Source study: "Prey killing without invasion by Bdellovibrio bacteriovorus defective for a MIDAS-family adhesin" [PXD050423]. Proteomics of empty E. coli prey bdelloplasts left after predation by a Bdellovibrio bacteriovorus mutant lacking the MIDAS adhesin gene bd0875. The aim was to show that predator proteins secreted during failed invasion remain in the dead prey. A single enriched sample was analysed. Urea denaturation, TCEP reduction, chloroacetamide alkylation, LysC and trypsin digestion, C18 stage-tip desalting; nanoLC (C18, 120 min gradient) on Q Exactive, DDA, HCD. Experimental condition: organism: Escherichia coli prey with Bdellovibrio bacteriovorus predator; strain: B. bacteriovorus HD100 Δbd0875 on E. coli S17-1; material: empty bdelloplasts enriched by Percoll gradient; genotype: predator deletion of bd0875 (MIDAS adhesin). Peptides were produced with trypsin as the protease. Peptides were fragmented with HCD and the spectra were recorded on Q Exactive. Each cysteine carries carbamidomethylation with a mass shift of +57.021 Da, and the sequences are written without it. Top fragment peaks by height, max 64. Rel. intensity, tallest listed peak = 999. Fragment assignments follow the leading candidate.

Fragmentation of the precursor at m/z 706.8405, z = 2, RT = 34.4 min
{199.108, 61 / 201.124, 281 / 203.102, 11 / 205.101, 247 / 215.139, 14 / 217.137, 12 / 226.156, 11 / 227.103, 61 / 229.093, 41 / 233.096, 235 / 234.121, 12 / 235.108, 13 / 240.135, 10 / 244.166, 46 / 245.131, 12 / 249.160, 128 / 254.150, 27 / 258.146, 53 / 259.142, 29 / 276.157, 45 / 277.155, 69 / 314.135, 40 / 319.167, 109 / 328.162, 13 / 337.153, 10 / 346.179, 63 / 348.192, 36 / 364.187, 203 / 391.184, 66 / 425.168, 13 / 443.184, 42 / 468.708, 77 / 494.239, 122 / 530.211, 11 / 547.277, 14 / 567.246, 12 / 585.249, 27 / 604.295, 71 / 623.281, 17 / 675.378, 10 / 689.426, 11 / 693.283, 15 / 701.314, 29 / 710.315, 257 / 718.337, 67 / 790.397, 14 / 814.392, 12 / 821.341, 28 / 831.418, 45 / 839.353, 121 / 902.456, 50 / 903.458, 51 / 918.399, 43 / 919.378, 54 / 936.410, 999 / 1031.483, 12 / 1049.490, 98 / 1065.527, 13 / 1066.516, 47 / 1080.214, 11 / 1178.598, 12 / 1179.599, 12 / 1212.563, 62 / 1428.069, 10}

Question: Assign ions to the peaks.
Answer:
internal PE-CO 199.108
b2 201.124
internal MT-CO 205.101
internal PE 227.103
internal MT 233.096
internal LY-CO 249.160
y2-NH3 259.142
internal LY 277.155
internal PES 314.135
b3-H2O 346.179
b3 364.187
y8 2+ 468.708
y4 494.239
internal PESES 530.211
y5 623.281
y6-NH3 693.283
y6 710.315
b7 790.397
y7-H2O 821.341
y7 839.353
y8-H2O 918.399
y8-NH3 919.378
y8 936.410
y9-H2O 1031.483
y9 1049.490
y10 1212.563

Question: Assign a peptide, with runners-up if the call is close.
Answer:
1. SLYLPESESMTR [confident, 99%]

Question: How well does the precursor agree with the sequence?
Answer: m/z (calc) = 706.8399; error = +0.8 ppm.